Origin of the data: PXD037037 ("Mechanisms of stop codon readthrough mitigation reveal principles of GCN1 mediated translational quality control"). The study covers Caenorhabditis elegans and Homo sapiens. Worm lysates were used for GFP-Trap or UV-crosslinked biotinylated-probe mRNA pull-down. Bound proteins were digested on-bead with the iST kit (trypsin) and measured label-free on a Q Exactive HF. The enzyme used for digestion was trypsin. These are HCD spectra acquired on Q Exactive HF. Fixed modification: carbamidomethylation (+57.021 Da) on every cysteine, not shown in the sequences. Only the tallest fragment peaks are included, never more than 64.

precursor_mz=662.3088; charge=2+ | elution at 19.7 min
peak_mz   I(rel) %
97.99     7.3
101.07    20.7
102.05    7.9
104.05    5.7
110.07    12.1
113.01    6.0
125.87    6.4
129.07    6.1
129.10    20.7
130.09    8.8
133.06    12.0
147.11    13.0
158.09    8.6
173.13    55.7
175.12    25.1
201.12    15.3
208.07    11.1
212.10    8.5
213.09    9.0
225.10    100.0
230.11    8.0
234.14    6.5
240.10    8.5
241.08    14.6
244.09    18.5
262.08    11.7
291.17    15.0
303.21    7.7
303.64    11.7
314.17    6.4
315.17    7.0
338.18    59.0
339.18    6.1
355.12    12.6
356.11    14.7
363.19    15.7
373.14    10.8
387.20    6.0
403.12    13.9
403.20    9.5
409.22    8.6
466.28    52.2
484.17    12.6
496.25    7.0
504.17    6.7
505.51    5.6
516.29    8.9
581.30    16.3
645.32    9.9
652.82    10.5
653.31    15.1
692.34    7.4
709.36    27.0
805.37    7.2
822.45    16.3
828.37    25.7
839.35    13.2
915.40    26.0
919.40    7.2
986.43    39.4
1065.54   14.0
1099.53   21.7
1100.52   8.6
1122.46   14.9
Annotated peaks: 110.07 immonium H; 158.09 y1-NH3; 175.12 y1; 225.10 b2; 338.18 b3; 387.20 y3; 409.22 b4; 496.25 b5; 653.31 p-H2O++; 828.37 y7; 915.40 y8; 919.40 b9-H2O; 986.43 y9; 1099.53 y10
Match: SHIASPSPCPDR 99%
Molecular formula: C54H86N18O19S | Theoretical neutral mass: 1322.6037 Da | Precursor error: -0.5 ppm | Intensity explained: 36% | Bond coverage: 6 of 11 | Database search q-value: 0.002 | Protein match: Centriole and centriolar satellite protein OFD1 (OFD1, O75665) | Species: Homo sapiens | Stretches of unproven order: S1-H2, P6-C9, P10-D11
Looks chimeric with: QEDQLQDYRK, 2+, precursor 661.82. Ions: 147.11 y1; 466.28 y3; 709.36 y5; 822.45 y6; 1065.54 y8